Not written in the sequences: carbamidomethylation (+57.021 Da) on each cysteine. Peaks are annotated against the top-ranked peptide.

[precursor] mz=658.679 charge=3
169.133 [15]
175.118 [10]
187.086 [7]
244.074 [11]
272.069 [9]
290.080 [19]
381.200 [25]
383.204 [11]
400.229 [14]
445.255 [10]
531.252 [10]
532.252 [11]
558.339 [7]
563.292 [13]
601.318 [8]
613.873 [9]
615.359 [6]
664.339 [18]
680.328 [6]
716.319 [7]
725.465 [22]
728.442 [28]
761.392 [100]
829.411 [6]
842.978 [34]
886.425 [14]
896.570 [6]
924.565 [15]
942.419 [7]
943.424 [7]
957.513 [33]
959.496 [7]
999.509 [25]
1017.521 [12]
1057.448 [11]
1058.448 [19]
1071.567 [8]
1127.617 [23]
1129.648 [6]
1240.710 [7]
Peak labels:
175.118 y1
272.069 b2-H2O
290.080 b2
381.200 y6++
383.204 y3-NH3
400.229 y3
445.255 int PPIH
558.339 int PPIHI
563.292 y4
615.359 int PPIHIG
664.339 y5
716.319 b6-H2O
761.392 y6
842.978 y15++
886.425 b8-H2O
957.513 y8
999.509 b9-H2O
1017.521 b9
1127.617 y10
1240.710 y11
Suggested sequence: ECPPIHIGLPVPTYPQR [99%]
Modifications: only the fixed ones | Chemical formula: C90H140N24O24S | Bond coverage: 9 of 16 | Source protein: Electrogenic sodium bicarbonate cotransporter 4 (SLC4A5, Q9BY07) | Species: Homo sapiens | Measured neutral mass: 1973.015 Da

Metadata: Taxonomy: Homo sapiens. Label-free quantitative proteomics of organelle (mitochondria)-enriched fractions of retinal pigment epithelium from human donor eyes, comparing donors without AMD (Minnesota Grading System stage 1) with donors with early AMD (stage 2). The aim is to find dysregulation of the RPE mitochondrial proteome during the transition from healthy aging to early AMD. Sample conditions: material: retinal pigment epithelium, organelle-enriched fraction; clinical group: early AMD (Minnesota Grading System stage 2). The digesting enzyme was trypsin. MS/MS acquired on Orbitrap Fusion Lumos.